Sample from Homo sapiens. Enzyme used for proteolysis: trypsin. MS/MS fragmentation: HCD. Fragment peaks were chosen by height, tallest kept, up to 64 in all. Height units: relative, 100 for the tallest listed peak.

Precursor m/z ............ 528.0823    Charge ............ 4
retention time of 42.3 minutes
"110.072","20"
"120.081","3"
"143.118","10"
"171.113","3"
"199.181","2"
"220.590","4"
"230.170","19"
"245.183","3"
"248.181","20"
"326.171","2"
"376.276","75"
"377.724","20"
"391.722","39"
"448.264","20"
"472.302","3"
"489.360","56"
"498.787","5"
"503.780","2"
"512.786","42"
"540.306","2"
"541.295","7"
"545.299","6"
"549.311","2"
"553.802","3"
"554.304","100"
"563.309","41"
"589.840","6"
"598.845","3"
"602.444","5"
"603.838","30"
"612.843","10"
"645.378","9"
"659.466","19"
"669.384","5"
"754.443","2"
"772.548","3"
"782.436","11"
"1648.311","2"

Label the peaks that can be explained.
376.276 -> y_1, 489.360 -> y_2, 245.183 -> y_2++, 602.444 -> y_3, 659.466 -> y_4, 772.548 -> y_5, 645.378 -> b_5, 782.436 -> b_6, 391.722 -> b_6++, 448.264 -> b_7++, 512.786 -> b_8++, 563.309 -> b_9++, 612.843 -> b_10++, 669.384 -> b_11++, 754.443 -> b_13++, 503.780 -> b_8-H2O++, 554.304 -> b_9-H2O++, 603.838 -> b_10-H2O++, 143.118 -> int. LG-CO, 171.113 -> int. LG, 110.072 -> imm. H, 230.170 -> whole tag

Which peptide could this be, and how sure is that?
(tmt)-SALSGHLETVILGLLK(tmt) (0.99)

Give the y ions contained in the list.
y1, y2, y3, y4 and y5.

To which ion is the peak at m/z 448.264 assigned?
m/z 448.264 is labelled b_7++, which refers to the first 7 residues (SALSGHL), charge 2+.